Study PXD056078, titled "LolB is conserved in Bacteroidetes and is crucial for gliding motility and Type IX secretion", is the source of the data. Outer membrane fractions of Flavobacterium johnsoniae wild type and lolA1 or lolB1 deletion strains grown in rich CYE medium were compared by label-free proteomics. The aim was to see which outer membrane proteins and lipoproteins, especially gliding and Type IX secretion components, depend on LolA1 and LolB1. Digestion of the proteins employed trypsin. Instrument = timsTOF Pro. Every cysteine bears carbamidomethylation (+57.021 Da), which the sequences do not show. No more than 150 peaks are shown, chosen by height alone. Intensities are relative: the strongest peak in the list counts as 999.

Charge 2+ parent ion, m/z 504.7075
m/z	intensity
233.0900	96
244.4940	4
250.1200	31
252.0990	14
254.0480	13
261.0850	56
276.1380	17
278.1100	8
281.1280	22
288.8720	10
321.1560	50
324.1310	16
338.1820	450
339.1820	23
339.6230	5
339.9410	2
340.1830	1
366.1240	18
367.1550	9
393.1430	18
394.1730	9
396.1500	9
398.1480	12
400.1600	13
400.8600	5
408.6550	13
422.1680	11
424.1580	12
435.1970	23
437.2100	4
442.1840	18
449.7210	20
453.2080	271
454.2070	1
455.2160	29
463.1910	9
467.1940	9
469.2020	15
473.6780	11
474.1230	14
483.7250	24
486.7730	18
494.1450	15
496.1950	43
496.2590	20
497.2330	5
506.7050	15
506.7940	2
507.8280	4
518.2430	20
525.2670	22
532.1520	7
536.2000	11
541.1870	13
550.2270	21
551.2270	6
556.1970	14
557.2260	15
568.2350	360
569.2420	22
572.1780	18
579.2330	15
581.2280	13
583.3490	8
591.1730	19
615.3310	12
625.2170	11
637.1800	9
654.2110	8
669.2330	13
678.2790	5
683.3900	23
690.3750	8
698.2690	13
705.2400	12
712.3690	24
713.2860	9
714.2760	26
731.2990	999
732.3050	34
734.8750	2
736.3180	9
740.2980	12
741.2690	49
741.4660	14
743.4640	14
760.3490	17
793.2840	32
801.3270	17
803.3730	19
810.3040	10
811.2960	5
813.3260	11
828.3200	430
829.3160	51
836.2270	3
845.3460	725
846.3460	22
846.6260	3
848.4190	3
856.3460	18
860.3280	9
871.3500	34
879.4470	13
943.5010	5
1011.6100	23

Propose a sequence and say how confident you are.
YNYDDYR - high

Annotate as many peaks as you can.
250.1200: a2
261.0850: b2-17
278.1100: b2
321.1560: y2-17
338.1820: y2
339.1820: y2 iso1
340.1830: y2 iso2
393.1430: internal-NYD
435.1970: y3-18
453.2080: y3
454.2070: y3 iso1
496.1950: prec-17(2+)
550.2270: y4-18
551.2270: y4-18 iso1
568.2350: y4
569.2420: y4 iso1
713.2860: y5-18
714.2760: y5-17
731.2990: y5
732.3050: y5 iso1
828.3200: y6-17
829.3160: y6-17 iso1
845.3460: y6
846.3460: y6 iso1